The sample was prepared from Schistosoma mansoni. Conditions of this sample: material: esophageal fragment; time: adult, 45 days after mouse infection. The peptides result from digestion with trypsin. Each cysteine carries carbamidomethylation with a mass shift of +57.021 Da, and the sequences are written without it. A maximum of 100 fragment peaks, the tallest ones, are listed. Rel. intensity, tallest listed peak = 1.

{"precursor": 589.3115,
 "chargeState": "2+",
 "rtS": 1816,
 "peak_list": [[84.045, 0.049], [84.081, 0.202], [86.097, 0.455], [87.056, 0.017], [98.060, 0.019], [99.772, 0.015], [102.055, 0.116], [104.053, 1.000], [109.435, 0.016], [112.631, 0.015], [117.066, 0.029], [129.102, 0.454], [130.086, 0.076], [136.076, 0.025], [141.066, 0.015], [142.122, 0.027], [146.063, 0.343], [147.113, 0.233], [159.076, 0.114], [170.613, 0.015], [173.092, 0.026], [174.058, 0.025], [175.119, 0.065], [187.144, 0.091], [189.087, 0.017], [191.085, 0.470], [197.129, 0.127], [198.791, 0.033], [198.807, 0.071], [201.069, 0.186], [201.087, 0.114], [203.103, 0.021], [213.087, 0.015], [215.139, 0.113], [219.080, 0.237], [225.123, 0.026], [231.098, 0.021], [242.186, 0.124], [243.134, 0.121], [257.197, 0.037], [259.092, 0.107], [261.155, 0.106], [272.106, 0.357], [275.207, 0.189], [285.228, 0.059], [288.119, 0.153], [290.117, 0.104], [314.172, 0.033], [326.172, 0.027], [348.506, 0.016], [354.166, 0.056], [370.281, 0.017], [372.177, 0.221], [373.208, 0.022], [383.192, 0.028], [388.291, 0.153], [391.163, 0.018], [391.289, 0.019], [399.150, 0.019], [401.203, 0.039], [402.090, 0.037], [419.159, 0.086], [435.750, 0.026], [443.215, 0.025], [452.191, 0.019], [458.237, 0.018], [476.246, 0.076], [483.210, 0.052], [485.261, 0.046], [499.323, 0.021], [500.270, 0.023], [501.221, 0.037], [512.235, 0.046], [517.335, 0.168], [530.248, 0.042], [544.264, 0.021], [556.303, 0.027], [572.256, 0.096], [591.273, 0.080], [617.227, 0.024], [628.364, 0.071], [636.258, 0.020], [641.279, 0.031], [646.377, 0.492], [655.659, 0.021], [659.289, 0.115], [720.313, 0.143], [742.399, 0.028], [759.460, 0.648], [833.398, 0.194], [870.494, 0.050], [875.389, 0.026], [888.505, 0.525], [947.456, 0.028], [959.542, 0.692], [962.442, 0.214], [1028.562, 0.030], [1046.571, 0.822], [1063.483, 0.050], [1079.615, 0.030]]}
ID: MSAEIEELKK (99%)
PTMs: none
Calculated monoisotopic mass: 1176.6060 Da
Precursor mass error: +2.1 ppm
Intensity explained: 77%
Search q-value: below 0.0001
Neutral mass: 1176.608 Da
Fragment matches: imm. M 104.053; y9 1046.571; y8 959.542; y6 759.460; y7 888.505; y5 646.377; a2 191.085; imm. L/I 86.097; y1-H2O 129.102; b3-H2O 272.106; b2 219.080; y1 147.113; int. EIE 372.177; imm. K-NH3 84.081; y2 275.207; b2-H2O 201.069; y4 517.335; y3 388.291; int. SAE 288.119; int. LK 242.186; int. EI 243.134; imm. E 102.055; int. AE 201.087; int. SA 159.076; int. EE 259.092; b3 290.117; b4 419.159; y1-NH3 130.086; y5-H2O 628.364; int. EIE-H2O 354.166; y7-H2O 870.494; imm. E-H2O 84.045; int. IEEL 485.261; int. SAEI 401.203; int. EIEE 501.221; y2-H2O 257.197; int. AEI 314.172; y9-H2O 1028.562; int. EI-H2O 225.123; int. AE-CO 173.092; y7-H2O(2+) 435.750; int. AEIE 443.215; int. EELK 500.270; int. EE-CO 231.098; y4-H2O 499.323; a4 391.163; y3-H2O 370.281; int. SA-H2O 141.066
Probable co-eluting peptide: ITELEDTAER, 2+, precursor 588.79. Ions: y1 175.119; b2 215.139; y4 476.246; y5 591.273; y6 720.313; y7 833.398; y8 962.442; y9 1063.483